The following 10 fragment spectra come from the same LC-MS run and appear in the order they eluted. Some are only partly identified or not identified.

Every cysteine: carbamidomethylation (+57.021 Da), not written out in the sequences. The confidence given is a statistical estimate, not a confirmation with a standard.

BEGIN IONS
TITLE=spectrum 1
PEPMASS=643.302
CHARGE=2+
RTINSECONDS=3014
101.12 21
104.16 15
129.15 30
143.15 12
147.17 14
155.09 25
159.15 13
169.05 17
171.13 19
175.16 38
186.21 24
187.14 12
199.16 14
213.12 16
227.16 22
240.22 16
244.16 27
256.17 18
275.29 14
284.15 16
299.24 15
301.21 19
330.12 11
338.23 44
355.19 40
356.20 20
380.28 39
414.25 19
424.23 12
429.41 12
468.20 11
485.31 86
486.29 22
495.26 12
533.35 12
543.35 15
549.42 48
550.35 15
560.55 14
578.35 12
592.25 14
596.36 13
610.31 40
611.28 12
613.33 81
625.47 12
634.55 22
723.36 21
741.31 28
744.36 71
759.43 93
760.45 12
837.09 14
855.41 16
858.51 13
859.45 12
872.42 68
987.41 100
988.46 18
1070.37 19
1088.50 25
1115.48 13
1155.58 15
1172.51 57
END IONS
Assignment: IGQDQMQFYR (prob. 0.99)
Peaks accounted for: 175.16 = y1 | 338.23 = y2 | 485.31 = y3 | 613.33 = y4 | 744.36 = y5 | 872.42 = y6 | 987.41 = y7 | 1115.48 = y8 | 1172.51 = y9 | 171.13 = b2 | 299.24 = b3 | 414.25 = b4 | 468.20 = y3-NH3 | 855.41 = y6-NH3 | 549.42 = y8-H2O++ | 143.15 = a2 | 634.55 = prec-H2O++ | 104.16 = immonium M | 486.29 = y3 isotope | 988.46 = y7 isotope

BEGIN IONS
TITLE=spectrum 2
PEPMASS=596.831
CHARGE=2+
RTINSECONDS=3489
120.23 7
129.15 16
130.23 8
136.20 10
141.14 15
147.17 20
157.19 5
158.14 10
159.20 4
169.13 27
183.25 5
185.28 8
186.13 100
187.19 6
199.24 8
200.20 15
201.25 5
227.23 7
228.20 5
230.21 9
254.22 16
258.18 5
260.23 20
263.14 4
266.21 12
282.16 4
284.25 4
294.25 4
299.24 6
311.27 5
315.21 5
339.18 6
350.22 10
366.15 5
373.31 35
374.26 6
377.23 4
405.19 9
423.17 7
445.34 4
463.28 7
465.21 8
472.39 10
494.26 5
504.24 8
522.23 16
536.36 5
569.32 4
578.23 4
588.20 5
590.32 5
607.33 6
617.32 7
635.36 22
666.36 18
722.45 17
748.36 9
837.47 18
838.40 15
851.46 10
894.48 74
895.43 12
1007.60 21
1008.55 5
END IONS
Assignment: ANIGDSYVILK (prob. 0.99)
Peaks accounted for: 147.17 = y1 | 260.23 = y2 | 373.31 = y3 | 472.39 = y4 | 635.36 = y5 | 722.45 = y6 | 837.47 = y7 | 894.48 = y8 | 1007.60 = y9 | 186.13 = b2 | 299.24 = b3 | 129.15 = y1-H2O | 169.13 = b2-NH3 | 282.16 = b3-NH3 | 339.18 = b4-NH3 | 158.14 = a2 | 136.20 = immonium Y | 374.26 = y3 isotope | 895.43 = y8 isotope | 1008.55 = y9 isotope

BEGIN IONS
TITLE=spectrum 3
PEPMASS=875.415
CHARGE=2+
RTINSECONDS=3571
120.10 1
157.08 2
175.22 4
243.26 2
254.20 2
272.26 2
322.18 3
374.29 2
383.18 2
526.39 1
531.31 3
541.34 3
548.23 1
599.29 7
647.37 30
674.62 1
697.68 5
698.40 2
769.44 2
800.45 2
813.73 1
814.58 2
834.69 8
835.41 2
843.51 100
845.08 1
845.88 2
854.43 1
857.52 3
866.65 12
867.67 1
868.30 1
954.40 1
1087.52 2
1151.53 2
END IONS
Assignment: RPETDAVSM(ox)LMEQAR (prob. 0.45) / RPETDAVSMLM(ox)EQAR (prob. 0.45)
Peaks accounted for for the leading candidate: 175.22 = y1 | 374.29 = y3 | 1151.53 = y10 | 254.20 = b2 | 599.29 = b5 | 769.44 = b7 | 157.08 = y1-H2O | 866.65 = prec-H2O++

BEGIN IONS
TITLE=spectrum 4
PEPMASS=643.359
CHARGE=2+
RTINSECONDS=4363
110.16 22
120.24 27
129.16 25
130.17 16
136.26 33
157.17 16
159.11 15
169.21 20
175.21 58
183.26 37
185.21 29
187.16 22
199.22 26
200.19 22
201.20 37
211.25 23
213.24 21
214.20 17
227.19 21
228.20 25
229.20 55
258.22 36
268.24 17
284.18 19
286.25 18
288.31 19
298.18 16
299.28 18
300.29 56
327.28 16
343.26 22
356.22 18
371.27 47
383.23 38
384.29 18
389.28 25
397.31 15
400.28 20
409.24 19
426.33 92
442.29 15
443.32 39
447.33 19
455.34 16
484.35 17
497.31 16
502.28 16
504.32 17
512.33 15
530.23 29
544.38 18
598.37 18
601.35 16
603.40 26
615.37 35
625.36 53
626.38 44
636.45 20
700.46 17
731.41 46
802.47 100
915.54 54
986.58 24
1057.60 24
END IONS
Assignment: IDAALAQVDTLR (prob. 0.99)
Peaks accounted for: 175.21 = y1 | 288.31 = y2 | 389.28 = y3 | 504.32 = y4 | 603.40 = y5 | 731.41 = y6 | 802.47 = y7 | 915.54 = y8 | 986.58 = y9 | 1057.60 = y10 | 229.20 = b2 | 300.29 = b3 | 371.27 = b4 | 484.35 = b5 | 157.17 = y1-H2O | 211.25 = b2-H2O | 201.20 = a2 | 343.26 = a4

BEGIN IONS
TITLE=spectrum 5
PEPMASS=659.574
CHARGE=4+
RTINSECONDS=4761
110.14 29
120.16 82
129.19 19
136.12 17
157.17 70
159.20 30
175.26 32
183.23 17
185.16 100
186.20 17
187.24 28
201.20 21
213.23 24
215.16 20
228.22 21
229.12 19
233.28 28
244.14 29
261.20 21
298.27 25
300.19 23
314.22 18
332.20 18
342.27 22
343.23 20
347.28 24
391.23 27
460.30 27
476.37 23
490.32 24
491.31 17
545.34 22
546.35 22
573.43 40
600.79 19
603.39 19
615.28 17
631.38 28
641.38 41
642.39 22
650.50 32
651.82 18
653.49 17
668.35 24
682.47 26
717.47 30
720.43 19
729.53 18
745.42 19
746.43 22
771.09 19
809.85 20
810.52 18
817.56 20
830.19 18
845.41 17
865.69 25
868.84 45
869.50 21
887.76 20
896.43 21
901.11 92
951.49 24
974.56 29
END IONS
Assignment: LALFDQFPYTHHM(ox)ECGVLLTAR (prob. 0.99)
Peaks accounted for: 175.26 = y1 | 347.28 = y3 | 460.30 = y4 | 573.43 = y5 | 729.53 = y7 | 651.82 = y11++ | 720.43 = y12++ | 771.09 = y13++ | 901.11 = y15++ | 974.56 = y16++ | 185.16 = b2 | 298.27 = b3 | 228.22 = y2-H2O | 157.17 = a2 or y1-H2O | 110.14 = immonium H | 120.16 = immonium F | 136.12 = immonium Y

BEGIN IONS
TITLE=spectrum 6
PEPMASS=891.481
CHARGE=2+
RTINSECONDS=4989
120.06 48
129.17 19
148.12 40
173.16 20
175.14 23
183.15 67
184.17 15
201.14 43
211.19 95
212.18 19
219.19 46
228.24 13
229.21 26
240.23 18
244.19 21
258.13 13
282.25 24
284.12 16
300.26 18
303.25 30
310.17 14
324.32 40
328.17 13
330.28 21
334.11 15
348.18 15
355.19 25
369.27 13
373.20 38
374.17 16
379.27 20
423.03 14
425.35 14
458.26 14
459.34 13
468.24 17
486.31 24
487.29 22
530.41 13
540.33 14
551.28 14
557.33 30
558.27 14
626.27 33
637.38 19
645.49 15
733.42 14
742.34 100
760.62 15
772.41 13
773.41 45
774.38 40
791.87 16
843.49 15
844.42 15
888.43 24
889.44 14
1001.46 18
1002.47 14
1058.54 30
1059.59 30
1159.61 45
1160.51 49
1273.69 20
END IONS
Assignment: LSVPLITGLDFGHEQR (prob. 0.99)
Peaks accounted for: 175.14 = y1 | 303.25 = y2 | 626.27 = y5 | 773.41 = y6 | 888.43 = y7 | 1001.46 = y8 | 1058.54 = y9 | 1159.61 = y10 | 742.34 = y13++ | 201.14 = b2 | 300.26 = b3 | 551.28 = y4-H2O | 183.15 = b2-H2O | 282.25 = b3-H2O | 379.27 = b4-H2O | 173.16 = a2 | 369.27 = a4 | 120.06 = immonium F | 889.44 = y7 isotope | 1002.47 = y8 isotope

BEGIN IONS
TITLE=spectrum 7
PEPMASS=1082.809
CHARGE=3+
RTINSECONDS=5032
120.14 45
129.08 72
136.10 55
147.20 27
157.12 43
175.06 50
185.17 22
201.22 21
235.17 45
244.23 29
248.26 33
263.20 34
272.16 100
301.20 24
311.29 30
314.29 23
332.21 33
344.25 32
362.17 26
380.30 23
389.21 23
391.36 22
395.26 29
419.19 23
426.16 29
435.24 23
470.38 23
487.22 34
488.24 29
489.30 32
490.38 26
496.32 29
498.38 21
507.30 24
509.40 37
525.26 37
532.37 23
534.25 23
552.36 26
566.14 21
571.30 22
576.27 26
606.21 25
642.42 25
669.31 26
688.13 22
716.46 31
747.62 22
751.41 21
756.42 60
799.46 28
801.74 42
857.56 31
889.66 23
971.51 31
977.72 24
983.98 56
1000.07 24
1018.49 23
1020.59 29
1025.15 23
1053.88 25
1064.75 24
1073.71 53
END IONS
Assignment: GVDFSYVDGNEYVFM(ox)DKEDYTPYTFTK (prob. 0.90)
Peaks accounted for: 147.20 = y1 | 248.26 = y2 | 395.26 = y3 | 496.32 = y4 | 756.42 = y6 | 857.56 = y7 | 1020.59 = y8 | 552.36 = y13+++ | 157.12 = b2 | 272.16 = b3 | 419.19 = b4 | 669.31 = b6 | 244.23 = a3 | 129.08 = a2 or y1-H2O | 120.14 = immonium F | 136.10 = immonium Y

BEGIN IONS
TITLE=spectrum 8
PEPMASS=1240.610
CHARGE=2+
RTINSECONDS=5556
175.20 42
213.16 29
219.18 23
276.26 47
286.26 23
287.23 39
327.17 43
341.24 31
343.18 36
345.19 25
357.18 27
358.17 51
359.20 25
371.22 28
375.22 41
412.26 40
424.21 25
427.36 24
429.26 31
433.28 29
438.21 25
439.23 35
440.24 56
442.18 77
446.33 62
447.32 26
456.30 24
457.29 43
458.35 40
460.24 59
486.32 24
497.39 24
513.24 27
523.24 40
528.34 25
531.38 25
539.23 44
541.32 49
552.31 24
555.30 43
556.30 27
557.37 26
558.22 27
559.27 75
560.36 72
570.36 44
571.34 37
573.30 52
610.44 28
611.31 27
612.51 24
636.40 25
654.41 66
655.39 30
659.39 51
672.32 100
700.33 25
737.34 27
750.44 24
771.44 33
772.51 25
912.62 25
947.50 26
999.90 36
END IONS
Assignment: VDTGSVLVESAGETM(ox)TDIVNAVTR (prob. 0.90)
Peaks accounted for: 175.20 = y1 | 276.26 = y2 | 375.22 = y3 | 446.33 = y4 | 560.36 = y5 | 659.39 = y6 | 772.51 = y7 | 460.24 = b5 | 559.27 = b6 | 672.32 = b7 | 771.44 = b8 | 442.18 = b5-H2O | 541.32 = b6-H2O | 654.41 = b7-H2O | 345.19 = a4 | 531.38 = a6 | 655.39 = b7-H2O isotope

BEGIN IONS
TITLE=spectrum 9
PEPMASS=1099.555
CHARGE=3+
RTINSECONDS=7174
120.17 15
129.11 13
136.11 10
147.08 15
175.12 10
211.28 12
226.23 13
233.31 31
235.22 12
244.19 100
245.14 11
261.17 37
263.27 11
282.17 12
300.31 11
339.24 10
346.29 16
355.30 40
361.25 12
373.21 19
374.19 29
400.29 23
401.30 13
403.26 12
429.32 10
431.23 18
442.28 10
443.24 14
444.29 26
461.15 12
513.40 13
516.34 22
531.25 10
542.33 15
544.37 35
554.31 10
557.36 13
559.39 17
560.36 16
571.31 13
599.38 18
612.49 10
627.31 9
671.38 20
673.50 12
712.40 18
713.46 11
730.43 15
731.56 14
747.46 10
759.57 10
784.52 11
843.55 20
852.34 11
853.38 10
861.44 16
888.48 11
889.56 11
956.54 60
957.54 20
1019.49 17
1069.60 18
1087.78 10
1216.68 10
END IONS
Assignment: GLPYISVLTDPTM(ox)GGVSASFAM(ox)LGDLNIAEPK (prob. 0.90)
Peaks accounted for: 147.08 = y1 | 244.19 = y2 | 373.21 = y3 | 444.29 = y4 | 557.36 = y5 | 671.38 = y6 | 784.52 = y7 | 956.54 = y9 | 1069.60 = y10 | 1216.68 = y11 | 431.23 = b4 | 544.37 = b5 | 730.43 = b7 | 843.55 = b8 | 888.48 = b18++ | 129.11 = y1-H2O | 355.30 = y3-H2O | 712.40 = b7-H2O | 403.26 = a4 | 516.34 = a5 | 120.17 = immonium F | 136.11 = immonium Y | 957.54 = y9 isotope

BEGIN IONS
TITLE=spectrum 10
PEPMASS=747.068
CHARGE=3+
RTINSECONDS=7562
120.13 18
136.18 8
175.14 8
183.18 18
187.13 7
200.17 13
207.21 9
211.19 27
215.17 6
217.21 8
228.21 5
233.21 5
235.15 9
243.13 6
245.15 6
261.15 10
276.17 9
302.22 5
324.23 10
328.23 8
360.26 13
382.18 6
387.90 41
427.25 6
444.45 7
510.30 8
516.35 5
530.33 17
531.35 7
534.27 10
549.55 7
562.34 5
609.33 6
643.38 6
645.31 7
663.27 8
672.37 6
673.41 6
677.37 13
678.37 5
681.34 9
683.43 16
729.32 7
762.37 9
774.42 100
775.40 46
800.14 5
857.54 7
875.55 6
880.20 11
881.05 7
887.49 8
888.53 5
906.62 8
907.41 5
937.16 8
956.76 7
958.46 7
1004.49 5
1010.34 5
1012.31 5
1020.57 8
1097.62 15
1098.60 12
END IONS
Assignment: SFFQVSDFIAPLIPFGLGAGR (prob. 0.99)
Peaks accounted for: 175.14 = y1 | 360.26 = y4 | 530.33 = y6 | 677.37 = y7 | 774.42 = y8 | 387.90 = y8++ | 887.49 = y9 | 444.45 = y9++ | 1097.62 = y11 | 549.55 = y11++ | 235.15 = b2 | 382.18 = b3 | 510.30 = b4 | 609.33 = b5 | 958.46 = b8 | 1004.49 = b19++ | 215.17 = y2-NH3 | 120.13 = immonium F | 531.35 = y6 isotope | 775.40 = y8 isotope | 888.53 = y9 isotope | 1098.60 = y11 isotope

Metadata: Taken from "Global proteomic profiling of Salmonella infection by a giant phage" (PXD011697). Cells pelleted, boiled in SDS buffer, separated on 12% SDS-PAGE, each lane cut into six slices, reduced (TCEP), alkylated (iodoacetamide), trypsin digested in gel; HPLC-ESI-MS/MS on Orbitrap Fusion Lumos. Sample details: organism: Salmonella enterica serovar Typhimurium; material: cells; medium: M9CA medium with glucose. The peptides result from digestion with trypsin. MS used: Orbitrap Fusion Lumos. MS2 resolution: low (0.5 m/z tolerance).